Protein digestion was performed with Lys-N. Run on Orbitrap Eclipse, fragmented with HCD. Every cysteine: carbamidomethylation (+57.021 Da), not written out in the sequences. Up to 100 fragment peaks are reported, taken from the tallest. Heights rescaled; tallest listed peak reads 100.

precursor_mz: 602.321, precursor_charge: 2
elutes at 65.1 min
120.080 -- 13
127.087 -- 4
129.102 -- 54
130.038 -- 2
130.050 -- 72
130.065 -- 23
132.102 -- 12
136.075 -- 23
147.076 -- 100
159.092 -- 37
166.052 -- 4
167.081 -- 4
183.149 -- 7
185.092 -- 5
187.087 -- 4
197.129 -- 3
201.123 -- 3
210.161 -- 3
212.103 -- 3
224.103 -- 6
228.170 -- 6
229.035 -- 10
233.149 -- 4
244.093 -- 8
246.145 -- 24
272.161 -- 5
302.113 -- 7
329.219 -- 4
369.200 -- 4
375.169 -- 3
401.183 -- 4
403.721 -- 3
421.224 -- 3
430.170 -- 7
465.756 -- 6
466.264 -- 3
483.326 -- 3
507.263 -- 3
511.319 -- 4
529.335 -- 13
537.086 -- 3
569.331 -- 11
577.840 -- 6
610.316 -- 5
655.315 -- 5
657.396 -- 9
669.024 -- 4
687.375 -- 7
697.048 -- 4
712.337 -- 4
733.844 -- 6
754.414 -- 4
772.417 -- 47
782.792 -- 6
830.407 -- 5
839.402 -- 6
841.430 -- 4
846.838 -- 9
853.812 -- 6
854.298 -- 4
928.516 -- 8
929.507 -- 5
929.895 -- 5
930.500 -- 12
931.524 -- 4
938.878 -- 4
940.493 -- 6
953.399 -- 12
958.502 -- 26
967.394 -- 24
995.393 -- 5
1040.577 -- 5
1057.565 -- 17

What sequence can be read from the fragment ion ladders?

Precursor (2+) at m/z 602.321: neutral mass 1202.627 Da.

b ladder from the N-terminus, baseline proton = 1.007:
b2 228.170: +227.163 = a gap that could be K + V
b3 329.219: +101.049 = T
b5 529.335: +200.116 = a gap that could be L/I + S, or T + V
b6 657.396: +128.061 = Q
b7 772.417: +115.021 = D
b8 958.502: +186.085 = W
b9 1057.565: +99.063 = V
The last b ion falls 128.06 short of MH+ minus water, which corresponds to Q

These steps get as far as [gap 227.163]T[gap 200.116]QDWVQ, leaving the gaps open.

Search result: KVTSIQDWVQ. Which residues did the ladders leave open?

Gap 227.163 -> KV (227.163)
Gap 200.116 -> SI (200.116)
Its calculated mass is 1202.630 Da, and the precursor gives 1202.627.

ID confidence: very high
Labelled peaks: 147.076: y1, 246.145: y2, 228.170: b2, 329.219: b3, 529.335: b5, 657.396: b6, 772.417: b7, 958.502: b8, 1057.565: b9, 130.050: y1-NH3, 210.161: b2-H2O, 511.319: b5-H2O, 754.414: b7-H2O, 940.493: b8-H2O, 930.500: a8, 201.123: int VT, 244.093: int QD, 302.113: int DW, 401.183: int DWV, 430.170: int QDW, 159.092: imm(W)